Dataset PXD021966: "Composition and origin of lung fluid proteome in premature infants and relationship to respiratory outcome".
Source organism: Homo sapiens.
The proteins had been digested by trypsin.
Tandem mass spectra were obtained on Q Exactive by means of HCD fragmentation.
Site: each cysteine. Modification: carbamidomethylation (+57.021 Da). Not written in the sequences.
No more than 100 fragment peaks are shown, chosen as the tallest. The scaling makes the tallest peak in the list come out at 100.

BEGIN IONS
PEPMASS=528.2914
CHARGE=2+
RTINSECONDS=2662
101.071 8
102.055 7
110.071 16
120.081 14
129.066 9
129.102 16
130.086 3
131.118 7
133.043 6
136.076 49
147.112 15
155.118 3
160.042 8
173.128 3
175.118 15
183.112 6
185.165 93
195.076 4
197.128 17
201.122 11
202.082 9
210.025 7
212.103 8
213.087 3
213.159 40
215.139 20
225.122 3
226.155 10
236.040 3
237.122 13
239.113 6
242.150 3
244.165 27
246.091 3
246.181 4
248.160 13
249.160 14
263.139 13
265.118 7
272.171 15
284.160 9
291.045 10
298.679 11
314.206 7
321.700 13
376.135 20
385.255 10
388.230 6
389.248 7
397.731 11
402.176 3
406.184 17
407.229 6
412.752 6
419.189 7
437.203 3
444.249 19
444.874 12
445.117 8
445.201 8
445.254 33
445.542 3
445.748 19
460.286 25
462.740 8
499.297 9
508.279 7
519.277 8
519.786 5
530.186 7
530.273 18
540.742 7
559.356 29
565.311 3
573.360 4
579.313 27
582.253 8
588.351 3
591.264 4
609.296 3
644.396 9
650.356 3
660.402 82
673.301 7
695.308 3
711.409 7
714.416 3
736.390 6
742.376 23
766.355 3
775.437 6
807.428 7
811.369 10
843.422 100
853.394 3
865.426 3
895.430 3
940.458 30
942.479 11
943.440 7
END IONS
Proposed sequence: LVTYATYPK
Posterior probability: 0.99
Calculated monoisotopic mass: 1054.5699 Da
Cleavages seen: 7 of 8
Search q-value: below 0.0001
Source protein: Complement factor B (CFB, P00751)
Protein positions: 311-319
Peptide ends: one end was not made by the enzyme
Stretches of unproven order: L1-V2
Annotated peaks:
129.102: y1-H2O
130.086: y1-NH3
136.076: immonium Y
147.112: y1
185.165: a2
213.159: b2
226.155: y2-H2O
244.165: y2
314.206: b3
407.229: y3
437.203: int. TYAT
462.740: y8-H2O^2
508.279: y4
579.313: y5
742.376: y6
843.422: y7